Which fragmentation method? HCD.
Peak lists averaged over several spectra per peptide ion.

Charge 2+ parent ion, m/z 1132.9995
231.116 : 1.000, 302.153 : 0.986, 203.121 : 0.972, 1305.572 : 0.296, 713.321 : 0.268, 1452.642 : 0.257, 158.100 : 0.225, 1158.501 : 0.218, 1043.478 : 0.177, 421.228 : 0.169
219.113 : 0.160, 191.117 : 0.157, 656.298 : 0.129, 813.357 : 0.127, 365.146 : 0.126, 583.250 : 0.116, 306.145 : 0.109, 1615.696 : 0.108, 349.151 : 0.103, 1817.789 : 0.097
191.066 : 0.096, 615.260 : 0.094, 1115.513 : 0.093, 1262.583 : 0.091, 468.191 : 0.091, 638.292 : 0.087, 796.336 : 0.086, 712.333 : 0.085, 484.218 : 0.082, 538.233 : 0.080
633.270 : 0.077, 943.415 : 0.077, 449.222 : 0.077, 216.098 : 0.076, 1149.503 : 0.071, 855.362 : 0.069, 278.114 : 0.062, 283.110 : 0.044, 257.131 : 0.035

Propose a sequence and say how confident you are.
#1 MVAFSNYFFDTTQGHSQIN[+0.9840]G	99%

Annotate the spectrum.
191.066: y2; 656.298: y6; 713.321: y7; 1043.478: y10; 1158.501: y11; 1305.572: y12; 1452.642: y13; 1615.696: y14; 231.116: b2; 302.153: b3; 449.222: b4; 813.357: b7; 638.292: y6-H2O; 633.270: b6-NH3; 796.336: b7-NH3; 203.121: a2; 421.228: a4; 191.117: int AF-CO; 216.098: int SQ; 219.113: int AF; 278.114: int NY; 306.145: int AFS; 349.151: int FSN; 365.146: int SNY

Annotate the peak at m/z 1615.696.
It is y14 at m/z 1615.696: the last 14 residues (YFFDTTQGHSQING), charge 1+.

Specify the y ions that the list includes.
y2, y6, y7, y10, y11, y12, y13 and y14.